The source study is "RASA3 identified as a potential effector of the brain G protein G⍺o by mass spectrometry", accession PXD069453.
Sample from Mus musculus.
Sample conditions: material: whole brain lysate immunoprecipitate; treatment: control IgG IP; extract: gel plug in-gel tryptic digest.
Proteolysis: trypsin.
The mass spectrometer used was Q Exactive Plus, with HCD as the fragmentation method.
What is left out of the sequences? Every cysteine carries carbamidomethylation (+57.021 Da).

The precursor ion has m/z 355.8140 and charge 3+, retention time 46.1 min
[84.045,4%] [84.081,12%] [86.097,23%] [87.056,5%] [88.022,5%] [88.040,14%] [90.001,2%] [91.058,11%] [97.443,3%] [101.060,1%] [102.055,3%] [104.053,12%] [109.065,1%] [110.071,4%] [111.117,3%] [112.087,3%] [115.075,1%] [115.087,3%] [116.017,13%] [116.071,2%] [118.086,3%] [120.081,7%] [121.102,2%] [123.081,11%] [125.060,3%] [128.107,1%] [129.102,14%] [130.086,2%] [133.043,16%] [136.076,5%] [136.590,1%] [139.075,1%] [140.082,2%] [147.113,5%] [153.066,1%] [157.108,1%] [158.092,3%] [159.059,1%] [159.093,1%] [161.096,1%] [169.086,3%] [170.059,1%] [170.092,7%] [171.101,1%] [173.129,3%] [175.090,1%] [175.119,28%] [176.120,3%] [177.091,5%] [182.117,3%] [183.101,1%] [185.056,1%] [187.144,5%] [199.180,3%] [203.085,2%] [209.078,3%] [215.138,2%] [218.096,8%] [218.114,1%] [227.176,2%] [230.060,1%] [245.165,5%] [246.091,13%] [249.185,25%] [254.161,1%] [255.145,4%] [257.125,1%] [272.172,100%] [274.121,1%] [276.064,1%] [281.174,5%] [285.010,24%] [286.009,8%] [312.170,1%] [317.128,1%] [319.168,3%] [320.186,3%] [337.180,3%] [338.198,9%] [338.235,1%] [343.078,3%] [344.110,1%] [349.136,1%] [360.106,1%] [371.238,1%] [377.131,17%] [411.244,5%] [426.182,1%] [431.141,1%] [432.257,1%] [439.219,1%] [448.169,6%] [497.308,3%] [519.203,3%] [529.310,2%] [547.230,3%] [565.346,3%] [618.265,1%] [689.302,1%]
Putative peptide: NMMAACDPR
Reliability: firm
Theoretical neutral mass: 1064.4202 Da
Precursor mass error: +0.0 ppm
Matched intensity: 44%
Backbone bonds with an ion: 6 of 8
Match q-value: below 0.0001
Measured neutral mass: 1064.420 Da
Stretches of unproven order: N1-M2, C6-D7
Ion assignments: 175.12 (y1), 272.17 (y2), 136.59 (y2++), 547.23 (y4), 274.12 (y4++), 618.27 (y5), 689.30 (y6), 246.09 (b2), 377.13 (b3), 448.17 (b4), 519.20 (b5), 157.11 (y1-H2O), 158.09 (y1-NH3), 254.16 (y2-H2O), 255.15 (y2-NH3), 360.11 (b3-NH3), 431.14 (b4-NH3), 87.06 (a1), 218.10 (a2), 349.14 (a3), 88.04 (immonium D), 104.05 (immonium M), 112.09 (immonium R-NH3), 133.04 (immonium C(cam)), 176.12 (y1 iso1)